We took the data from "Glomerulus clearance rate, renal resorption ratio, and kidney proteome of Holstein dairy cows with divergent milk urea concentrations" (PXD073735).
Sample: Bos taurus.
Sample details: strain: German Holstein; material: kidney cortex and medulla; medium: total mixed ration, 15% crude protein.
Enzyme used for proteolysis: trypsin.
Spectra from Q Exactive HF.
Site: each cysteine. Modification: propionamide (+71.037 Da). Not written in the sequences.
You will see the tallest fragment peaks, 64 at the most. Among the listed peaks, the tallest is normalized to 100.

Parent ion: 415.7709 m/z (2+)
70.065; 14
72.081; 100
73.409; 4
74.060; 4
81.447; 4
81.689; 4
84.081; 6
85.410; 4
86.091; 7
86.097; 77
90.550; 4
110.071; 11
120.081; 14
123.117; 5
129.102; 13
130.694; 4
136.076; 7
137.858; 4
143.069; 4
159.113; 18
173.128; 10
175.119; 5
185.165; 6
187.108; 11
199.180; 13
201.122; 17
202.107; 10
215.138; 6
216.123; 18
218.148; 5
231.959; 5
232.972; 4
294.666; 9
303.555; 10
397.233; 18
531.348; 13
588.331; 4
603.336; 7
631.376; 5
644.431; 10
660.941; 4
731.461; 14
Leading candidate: VSLSLLAK
Est. probability: 0.95
Chemical formula: C38H71N9O11
Explained intensity: 55%
From protein: Poly [ADP-ribose] polymerase (PARP4, A0AAA9SNH8)
Residues: 339-346
Organism: Bos taurus
Measured neutral mass: 829.527 Da
Order not fixed by the main ion series: S4-L6, A7-K8
Fragment assignments:
72.081	imm. V
84.081	imm. K-NH3
86.097	imm. L/I
129.102	y1-H2O
159.113	a2
187.108	b2
201.122	y2-NH3
218.148	y2
531.348	y5
644.431	y6
731.461	y7